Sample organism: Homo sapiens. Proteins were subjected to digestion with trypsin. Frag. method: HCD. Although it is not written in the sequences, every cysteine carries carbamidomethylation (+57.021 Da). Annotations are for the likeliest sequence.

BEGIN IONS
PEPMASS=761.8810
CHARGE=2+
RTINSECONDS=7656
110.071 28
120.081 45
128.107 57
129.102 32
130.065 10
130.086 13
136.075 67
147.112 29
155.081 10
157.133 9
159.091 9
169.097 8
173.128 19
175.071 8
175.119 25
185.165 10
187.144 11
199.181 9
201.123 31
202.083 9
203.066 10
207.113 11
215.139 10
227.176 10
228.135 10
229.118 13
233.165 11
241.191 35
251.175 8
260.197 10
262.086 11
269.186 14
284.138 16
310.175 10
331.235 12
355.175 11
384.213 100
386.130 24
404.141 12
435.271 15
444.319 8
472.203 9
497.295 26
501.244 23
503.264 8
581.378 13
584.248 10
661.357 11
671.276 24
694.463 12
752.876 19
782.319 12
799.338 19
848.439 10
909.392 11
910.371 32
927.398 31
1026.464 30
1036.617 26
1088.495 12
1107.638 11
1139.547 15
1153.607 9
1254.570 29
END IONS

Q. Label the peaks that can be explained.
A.
| m/z | ion |
|---|---|
| 128.107 | a1 |
| 129.102 | y1-H2O |
| 130.086 | y1-NH3 |
| 136.075 | imm Y |
| 147.112 | y1 |
| 201.123 | internal-LD-CO |
| 228.135 | internal-VQ |
| 229.118 | internal-LD |
| 241.191 | a2 |
| 251.175 | b2-H2O |
| 269.186 | b2 |
| 310.175 | y2 |
| 384.213 | b3 |
| 497.295 | b4 |
| 584.248 | y4 |
| 671.276 | y5 |
| 752.876 | precursor-H2O++ |
| 799.338 | y6 |
| 909.392 | y7-H2O |
| 910.371 | y7-NH3 |
| 927.398 | y7 |
| 1026.464 | y8 |
| 1139.547 | y9 |
| 1254.570 | y10 |

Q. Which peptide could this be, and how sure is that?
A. [+42.0106]-LLDLVQQSCNYK
Match probability: 0.99

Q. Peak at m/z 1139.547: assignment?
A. Ion: y9. m/z: 1139.547. Corresponds to the last 9 residues (LVQQSCNYK), charge 1+.

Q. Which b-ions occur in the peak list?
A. b2, b3 and b4.

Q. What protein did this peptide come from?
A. NHP2-like protein 1 (SNU13, P55769), residues 22 to 33.

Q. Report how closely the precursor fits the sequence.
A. Using the theoretical m/z of 761.8821, one obtains an error of -1.5 ppm.